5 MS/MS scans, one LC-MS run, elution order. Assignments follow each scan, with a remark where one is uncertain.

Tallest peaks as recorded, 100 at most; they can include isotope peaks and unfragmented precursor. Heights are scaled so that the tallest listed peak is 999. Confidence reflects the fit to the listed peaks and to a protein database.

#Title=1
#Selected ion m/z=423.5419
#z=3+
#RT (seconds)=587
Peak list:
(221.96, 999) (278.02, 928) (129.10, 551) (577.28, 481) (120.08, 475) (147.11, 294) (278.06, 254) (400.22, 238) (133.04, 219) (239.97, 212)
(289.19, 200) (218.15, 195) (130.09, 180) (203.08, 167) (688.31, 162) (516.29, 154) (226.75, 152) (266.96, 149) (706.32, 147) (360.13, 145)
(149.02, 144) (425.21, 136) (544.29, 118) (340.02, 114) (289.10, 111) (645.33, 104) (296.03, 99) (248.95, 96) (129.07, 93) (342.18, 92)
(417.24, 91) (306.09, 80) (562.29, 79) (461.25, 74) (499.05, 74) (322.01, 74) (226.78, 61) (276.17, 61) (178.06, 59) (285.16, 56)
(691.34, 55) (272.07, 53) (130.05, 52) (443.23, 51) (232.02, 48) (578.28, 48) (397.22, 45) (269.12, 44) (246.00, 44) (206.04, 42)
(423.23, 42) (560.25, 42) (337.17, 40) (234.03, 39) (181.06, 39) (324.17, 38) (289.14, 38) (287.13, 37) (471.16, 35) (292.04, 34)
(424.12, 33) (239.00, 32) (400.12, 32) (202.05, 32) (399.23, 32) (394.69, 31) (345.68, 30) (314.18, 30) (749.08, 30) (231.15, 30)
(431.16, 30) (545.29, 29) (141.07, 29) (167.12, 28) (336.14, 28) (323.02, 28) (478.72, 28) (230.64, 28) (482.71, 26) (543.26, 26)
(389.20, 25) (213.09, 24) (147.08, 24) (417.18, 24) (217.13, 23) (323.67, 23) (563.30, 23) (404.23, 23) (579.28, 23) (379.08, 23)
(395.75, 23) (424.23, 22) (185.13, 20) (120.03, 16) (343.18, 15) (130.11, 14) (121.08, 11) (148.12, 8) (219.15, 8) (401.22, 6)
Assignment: FKGAGTEC(cam)QAAK with an M+1 precursor, 99%
Monoisotopic mass: 1266.6027 Da; Share of listed intensity explained: 42%; Source protein: Snake venom metalloproteinase (A0A1L8D5X9); Protein positions: 455-466
Peak annotations: y1-H2O at 129.10, y5 at 577.28, immonium F at 120.08, y1 at 147.11, y4-NH3 at 400.22, immonium C(cam) at 133.04, y3 at 289.19, y2 at 218.15, y1-NH3 at 130.09, y6-H2O at 688.31, y6 at 706.32, int C(cam)QA at 360.13, b6-H2O at 544.29, y4 at 417.24, b6 at 562.29, b5 at 461.25, b2 at 276.17, b7 at 691.34, y5 13C at 578.28, y5-NH3 at 560.25, b7-H2O^2 at 337.17, y5^2 at 289.14, int GAGT at 287.13, y4-H2O at 399.23, int KGAG at 314.18, b6-H2O 13C at 545.29, b8-H2O^2 at 417.18, b6 13C at 563.30, b4 at 404.23, y5 13C2 at 579.28, y1-H2O 13C at 130.11, immonium F 13C at 121.08, y1 13C at 148.12, y2 13C at 219.15, y4-NH3 13C at 401.22

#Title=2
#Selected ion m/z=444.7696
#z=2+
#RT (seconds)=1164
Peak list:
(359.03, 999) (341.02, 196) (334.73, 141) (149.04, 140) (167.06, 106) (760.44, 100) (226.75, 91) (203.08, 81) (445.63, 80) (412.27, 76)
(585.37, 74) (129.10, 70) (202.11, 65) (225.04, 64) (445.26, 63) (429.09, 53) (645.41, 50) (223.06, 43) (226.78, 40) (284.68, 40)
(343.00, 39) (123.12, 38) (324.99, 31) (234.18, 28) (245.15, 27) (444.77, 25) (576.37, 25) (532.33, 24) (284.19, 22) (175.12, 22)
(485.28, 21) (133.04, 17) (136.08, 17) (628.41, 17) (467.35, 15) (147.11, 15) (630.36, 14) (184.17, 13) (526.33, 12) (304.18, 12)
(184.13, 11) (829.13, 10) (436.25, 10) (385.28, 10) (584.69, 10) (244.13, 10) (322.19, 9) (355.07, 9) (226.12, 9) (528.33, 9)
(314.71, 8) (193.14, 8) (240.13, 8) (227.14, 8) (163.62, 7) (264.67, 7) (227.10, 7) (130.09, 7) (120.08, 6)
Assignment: KDIMLIR, 80%; something unlisted, 20%
Peak annotations: y6 at 760.44, y5 at 645.41, precursor^2 at 444.77, y4 at 532.33, y1 at 175.12, precursor-NH3^2 at 436.25, b2 at 244.13, b2-H2O at 226.12, b2-NH3 at 227.10

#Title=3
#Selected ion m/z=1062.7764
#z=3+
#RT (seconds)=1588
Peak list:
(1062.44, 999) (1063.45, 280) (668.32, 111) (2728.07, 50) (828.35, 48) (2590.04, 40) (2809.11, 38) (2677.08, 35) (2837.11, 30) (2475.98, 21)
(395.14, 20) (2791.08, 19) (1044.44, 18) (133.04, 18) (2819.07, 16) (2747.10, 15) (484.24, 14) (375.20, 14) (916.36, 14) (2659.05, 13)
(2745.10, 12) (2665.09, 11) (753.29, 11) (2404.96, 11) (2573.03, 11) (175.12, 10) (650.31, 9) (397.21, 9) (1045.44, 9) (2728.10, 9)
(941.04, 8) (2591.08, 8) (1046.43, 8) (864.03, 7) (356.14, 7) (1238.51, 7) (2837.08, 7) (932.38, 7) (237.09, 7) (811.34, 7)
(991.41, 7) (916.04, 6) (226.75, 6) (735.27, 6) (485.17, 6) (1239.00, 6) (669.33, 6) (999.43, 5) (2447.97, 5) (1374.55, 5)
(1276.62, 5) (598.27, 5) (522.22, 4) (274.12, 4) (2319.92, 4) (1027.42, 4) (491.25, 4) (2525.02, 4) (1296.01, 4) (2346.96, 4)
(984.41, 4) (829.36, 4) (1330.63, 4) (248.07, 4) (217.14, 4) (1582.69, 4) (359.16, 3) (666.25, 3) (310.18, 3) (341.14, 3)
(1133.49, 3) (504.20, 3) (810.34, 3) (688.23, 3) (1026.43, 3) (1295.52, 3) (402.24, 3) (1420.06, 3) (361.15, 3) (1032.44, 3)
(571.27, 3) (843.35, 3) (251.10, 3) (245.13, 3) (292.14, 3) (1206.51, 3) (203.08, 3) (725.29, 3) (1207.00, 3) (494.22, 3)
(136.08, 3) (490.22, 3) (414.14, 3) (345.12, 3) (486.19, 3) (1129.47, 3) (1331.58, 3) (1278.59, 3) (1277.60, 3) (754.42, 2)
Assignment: M(ox)AHELGYNLGIDHDRDSC(cam)SC(cam)GANSC(cam)IMS, 65%; something unlisted, 35%
Peak annotations: b23 at 2590.04, a25 at 2809.11, b24 at 2677.08, b25 at 2837.11, b22 at 2475.98, immonium C(cam) at 133.04, b25-H2O at 2819.07, b24-H2O at 2659.05, b21 at 2404.96, b23-NH3 at 2573.03, b3 at 356.14, b22^2 at 1238.51, b8 at 932.38, y2 at 237.09, b5 at 598.27, b14 at 1582.69, b23^2 at 1295.52, int SC(cam)I at 361.15, b3-CH4SO at 292.14, immonium Y at 136.08

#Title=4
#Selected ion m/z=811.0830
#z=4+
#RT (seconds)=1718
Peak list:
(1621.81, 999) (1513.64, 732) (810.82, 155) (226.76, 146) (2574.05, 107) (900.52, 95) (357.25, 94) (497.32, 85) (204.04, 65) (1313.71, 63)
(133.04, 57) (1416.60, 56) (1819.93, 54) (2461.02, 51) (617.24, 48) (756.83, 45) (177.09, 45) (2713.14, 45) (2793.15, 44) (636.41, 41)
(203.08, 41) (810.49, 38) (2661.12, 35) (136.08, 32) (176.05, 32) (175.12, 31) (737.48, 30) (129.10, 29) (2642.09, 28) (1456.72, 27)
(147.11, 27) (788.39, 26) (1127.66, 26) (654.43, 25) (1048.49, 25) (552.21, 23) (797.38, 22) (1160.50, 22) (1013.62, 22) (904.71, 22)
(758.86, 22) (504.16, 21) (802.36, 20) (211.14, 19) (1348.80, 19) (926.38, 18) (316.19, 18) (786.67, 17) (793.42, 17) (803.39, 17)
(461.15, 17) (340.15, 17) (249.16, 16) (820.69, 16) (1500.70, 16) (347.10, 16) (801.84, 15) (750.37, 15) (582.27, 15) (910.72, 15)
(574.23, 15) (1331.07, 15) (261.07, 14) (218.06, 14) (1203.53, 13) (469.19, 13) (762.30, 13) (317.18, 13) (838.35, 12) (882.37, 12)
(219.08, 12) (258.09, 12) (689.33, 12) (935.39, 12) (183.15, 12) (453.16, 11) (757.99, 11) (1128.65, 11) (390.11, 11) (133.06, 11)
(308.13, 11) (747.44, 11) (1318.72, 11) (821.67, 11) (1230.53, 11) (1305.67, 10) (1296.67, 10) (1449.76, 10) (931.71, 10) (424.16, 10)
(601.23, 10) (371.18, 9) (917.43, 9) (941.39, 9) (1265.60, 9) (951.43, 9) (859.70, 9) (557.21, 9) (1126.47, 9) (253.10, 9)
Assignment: MAHELGYNLGIDHDRDSC(cam)SC(cam)GANSC(cam)IMSA, 90%
Monoisotopic mass: 3240.3151 Da; Error: -3.8 ppm; Share of listed intensity explained: 11%; Source protein: BATXSVMPII5 (A0A1L8D675); Protein positions: 328-356; Cleavage: one end was not made by the enzyme
Peak annotations: b23 at 2574.05, immonium C(cam) at 133.04, y2 at 177.09, b2 at 203.08, b24 at 2661.12, immonium Y at 136.08, y24-H2O at 2642.09, b7 at 802.36, b3 at 340.15, b22^3 at 820.69, b5 at 582.27, b24^2 at 1331.07, b4 at 469.19, y3 at 308.13, b22^2 at 1230.53

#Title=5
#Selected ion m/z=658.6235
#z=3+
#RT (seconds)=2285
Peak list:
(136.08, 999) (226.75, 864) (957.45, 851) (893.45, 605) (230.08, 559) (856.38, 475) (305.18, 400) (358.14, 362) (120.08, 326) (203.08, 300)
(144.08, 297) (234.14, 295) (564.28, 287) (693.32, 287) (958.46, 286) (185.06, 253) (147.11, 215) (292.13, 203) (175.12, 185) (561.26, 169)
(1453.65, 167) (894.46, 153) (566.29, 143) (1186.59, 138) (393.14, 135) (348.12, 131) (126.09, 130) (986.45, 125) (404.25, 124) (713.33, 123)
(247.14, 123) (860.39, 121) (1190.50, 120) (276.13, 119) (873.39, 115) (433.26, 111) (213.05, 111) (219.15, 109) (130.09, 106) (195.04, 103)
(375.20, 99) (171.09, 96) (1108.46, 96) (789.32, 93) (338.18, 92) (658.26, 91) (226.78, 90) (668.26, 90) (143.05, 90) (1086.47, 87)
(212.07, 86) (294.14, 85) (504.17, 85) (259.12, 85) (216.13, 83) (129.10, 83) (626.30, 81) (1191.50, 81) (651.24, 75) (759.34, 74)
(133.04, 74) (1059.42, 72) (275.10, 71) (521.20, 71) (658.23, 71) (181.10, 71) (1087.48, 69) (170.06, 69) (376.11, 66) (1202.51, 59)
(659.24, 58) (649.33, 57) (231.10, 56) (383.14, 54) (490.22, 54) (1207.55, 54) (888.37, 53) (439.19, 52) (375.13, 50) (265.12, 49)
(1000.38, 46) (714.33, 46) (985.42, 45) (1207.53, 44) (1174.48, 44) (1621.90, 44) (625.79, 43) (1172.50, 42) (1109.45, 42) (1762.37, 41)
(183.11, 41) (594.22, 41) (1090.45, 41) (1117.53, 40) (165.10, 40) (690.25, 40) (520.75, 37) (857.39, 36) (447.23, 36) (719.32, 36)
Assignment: no confident match

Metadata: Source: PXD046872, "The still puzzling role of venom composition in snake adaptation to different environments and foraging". Venoms from five sympatric pit viper species (Bothrocophias hyoprora, Bothrops taeniatus, Bothrops bilineatus smaragdinus, Bothrops brazili, Bothrops atrox) collected in the wild in the Amazon rainforest were compared. The aim was to see whether venom composition relates to arboreal versus terrestrial habitat or to species dispersal. Venom gland transcriptomes served as the database for shotgun proteomics of venoms pooled per species, each injected three times. Peptides were produced with trypsin as the protease. Data acquired on Orbitrap Exploris 480.